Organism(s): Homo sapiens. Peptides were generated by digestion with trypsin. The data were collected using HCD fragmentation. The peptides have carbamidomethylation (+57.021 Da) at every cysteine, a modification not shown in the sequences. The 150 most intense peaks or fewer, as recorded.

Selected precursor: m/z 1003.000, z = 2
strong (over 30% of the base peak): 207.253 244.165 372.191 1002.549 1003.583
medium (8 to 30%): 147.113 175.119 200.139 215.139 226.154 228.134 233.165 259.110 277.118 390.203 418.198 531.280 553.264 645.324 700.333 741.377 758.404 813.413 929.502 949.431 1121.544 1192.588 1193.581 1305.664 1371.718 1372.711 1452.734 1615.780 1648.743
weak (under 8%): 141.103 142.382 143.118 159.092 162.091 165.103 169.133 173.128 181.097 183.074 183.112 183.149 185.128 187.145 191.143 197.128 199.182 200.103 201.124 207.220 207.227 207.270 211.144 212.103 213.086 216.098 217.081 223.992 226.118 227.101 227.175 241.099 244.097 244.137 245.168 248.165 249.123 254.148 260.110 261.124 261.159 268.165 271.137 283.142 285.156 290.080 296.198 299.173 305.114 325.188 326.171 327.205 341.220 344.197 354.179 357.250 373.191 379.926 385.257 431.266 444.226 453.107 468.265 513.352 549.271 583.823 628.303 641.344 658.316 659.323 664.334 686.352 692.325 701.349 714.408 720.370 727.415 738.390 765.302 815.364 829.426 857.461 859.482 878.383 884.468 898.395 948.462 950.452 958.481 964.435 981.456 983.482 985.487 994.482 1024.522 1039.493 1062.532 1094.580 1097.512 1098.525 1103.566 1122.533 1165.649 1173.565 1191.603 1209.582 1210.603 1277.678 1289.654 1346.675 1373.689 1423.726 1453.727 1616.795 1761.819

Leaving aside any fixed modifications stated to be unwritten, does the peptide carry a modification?
Yes, the peptide bears acetylation on the N-terminus.

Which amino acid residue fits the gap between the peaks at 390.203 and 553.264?
It works out to 163.061, which fits tyrosine (Y) (residue mass 163.063).

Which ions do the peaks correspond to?
y(1) 147.113, a(1) 162.091, internal-SL-CO 173.128, internal-SL-H2O 183.112, internal-IP-CO 183.149, internal-LA 185.128, internal-SL 201.124, internal-IP 211.144, y(2)-H2O 226.154, internal-FL-CO 233.165, y(2) 244.165, y(2) 13C 245.168, a(2) 249.123, b(2)-H2O 259.110, b(2)-H2O 13C 260.110, internal-FL 261.159, b(2) 277.118, internal-DIP 326.171, y(3) 357.250, b(3)-H2O 372.191, b(3)-H2O 13C 373.191, b(3) 390.203, b(4) 553.264, b(5) 700.333, b(11)-H2O++ 701.349, y(6) 714.408, b(6) 813.413, y(7) 829.426, b(7) 884.468, y(8) 958.481, prec-NH3++ 994.482, y(9) 1121.544, y(10) 1192.588, y(10) 13C 1193.581, y(11) 1305.664, y(12) 1452.734, y(12) 13C 1453.727, y(13) 1615.780, y(13) 13C 1616.795, b(13) 1648.743, b(14) 1761.819

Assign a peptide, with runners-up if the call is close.
(+42.01)-FSLYFLAYEDKNDIPK
Conf.: confident

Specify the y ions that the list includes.
y1, y2, y3, y6, y7, y8, y9, y10, y11, y12 and y13.

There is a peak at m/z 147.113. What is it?
m/z: 147.113 | Ion: y(1) | Description: the last residue (K), charge 1+